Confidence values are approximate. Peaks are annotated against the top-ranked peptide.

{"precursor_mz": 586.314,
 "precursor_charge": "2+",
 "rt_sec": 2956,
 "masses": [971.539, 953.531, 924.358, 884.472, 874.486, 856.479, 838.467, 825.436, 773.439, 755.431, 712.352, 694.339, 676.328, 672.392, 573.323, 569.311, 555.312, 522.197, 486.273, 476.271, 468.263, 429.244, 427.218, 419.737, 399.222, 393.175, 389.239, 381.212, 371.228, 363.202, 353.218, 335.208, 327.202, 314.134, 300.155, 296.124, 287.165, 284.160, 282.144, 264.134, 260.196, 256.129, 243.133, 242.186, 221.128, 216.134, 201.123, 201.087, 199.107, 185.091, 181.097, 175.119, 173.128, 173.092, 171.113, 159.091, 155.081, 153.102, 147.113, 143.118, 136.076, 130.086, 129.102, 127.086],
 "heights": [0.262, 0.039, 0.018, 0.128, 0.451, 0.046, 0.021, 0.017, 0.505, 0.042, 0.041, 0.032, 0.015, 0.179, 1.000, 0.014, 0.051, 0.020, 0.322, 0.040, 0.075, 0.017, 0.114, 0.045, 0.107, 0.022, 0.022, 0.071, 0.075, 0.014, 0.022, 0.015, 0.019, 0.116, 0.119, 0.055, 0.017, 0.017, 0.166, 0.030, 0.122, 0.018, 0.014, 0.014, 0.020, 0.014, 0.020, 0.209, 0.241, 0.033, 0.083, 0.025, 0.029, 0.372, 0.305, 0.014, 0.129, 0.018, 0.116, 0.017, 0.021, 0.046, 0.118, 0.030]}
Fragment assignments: y1 +K 147.113 | y2 +L 260.196 | y3 +E 389.239 | y4 +S 476.271 | y5 +P 573.323 | y5++ 287.165 | y6 +V 672.392 | y7 +T 773.439 | y8 +T 874.486 | y9 +P 971.539 | y9++ 486.273 | b2 +AE 201.087 | y1-H2O 129.102 | y1-NH3 130.086 | y2-H2O 242.186 | y3-H2O 371.228 | y5-H2O 555.312 | y7-H2O 755.431 | y8-H2O 856.479 | y9-H2O 953.531 | a2 173.092 | internal PT-CO 171.113 | internal TV-CO 173.128 | internal PT-H2O 181.097 | internal PS 185.091 | internal PT 199.107 | internal TV 201.123 | internal EL 243.133 | internal PTT-H2O 282.144 | internal VPS 284.160 | internal PSE-H2O 296.124 | internal PTT 300.155 | internal PSE 314.134 | internal PTTV 399.222 | internal PSEL 427.218
Candidates, best first:
#1 AEPTTVPSELK, 99%
Backbone bonds with an ion: 9 of 10; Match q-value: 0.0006; Precursor neutral mass: 1170.613 Da

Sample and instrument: Species: Marchantia polymorpha. The digest was prepared with trypsin. The mass spectrometer used was Orbitrap Exploris 480, with HCD as the fragmentation method.